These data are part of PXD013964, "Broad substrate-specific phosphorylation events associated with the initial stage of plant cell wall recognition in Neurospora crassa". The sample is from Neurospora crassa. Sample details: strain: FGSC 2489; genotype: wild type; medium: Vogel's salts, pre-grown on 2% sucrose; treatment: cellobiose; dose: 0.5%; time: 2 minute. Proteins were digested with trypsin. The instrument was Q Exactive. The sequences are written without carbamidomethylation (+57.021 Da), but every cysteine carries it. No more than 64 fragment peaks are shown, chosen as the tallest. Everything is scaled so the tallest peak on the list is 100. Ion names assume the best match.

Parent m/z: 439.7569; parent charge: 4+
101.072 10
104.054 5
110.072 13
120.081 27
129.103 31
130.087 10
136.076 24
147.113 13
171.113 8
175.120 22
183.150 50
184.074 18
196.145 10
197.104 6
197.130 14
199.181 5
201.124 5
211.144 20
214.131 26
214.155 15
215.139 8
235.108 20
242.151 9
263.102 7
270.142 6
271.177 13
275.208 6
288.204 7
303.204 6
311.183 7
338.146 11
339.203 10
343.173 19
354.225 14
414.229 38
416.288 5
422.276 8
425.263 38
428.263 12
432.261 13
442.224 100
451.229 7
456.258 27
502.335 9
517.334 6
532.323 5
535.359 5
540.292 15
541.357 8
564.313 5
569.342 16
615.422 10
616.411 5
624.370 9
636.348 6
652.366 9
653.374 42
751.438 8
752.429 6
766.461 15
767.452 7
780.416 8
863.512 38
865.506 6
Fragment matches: 175.120 (y(1) +R), 288.204 (y(2) +L), 425.263 (y(3) +H), 540.292 (y(4) +D), 653.374 (y(5) +L), 766.461 (y(6) +I), 863.512 (y(7) +P), 432.261 (y(7)++), 214.131 (b(2) +RG), 311.183 (b(3) +P), 442.224 (b(4) +M), 270.142 (b(5)++ +P), 652.366 (b(6) +L), 780.416 (b(7) +Q), 271.177 (y(2)-NH3), 636.348 (y(5)-NH3), 197.104 (b(2)-NH3), 414.229 (a(4)), 624.370 (a(6)), 752.429 (a(7)), 183.150 (int PL-CO), 211.144 (int PL), 214.155 (int LQ-CO), 242.151 (int LQ), 339.203 (int PLQ), 101.072 (immonium Q), 104.054 (immonium M), 110.072 (immonium H)
Ranked matches:
- RGPMPLQLPILDHLR (prob. 0.99)
Formula: C79H134N24O19S
Error: +0.4 ppm
Matched intensity: 58%
Bonds covered: 13 of 14
Protein match: Uncharacterized protein (NCU03130, Q7SFW5)
Protein positions: 33-47